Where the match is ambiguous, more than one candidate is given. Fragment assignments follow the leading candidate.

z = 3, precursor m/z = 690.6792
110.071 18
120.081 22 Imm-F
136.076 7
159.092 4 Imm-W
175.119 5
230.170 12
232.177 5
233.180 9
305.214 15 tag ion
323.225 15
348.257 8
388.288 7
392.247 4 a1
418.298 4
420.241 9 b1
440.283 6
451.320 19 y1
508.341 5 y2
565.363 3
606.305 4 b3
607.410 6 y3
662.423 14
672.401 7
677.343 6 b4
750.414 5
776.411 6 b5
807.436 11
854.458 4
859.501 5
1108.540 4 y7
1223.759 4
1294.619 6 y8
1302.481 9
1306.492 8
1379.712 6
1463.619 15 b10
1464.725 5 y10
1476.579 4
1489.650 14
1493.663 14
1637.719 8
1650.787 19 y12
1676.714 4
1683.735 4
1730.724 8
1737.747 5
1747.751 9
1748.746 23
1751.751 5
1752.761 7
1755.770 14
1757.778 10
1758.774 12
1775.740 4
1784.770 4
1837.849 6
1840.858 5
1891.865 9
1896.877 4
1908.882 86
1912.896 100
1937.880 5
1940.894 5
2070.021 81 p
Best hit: (tmtpro)-DGEAVWFGC(cam)DVGK(tmtpro) and a sodium ion in place of a proton (+21.982 Da), position not fixed by the fragments
Reliability: 90%
Competing matches: none
Organism: Rattus norvegicus
Observed mass: 2069.016 Da

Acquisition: Material from Rattus norvegicus was analysed. Conditions of this sample: material: hippocampus; time: aged (70 weeks old at start); tmt mix: ethanol gavage and water gavage rats; fraction: 22. Protease used: trypsin. Analysis was carried out on Q Exactive HF.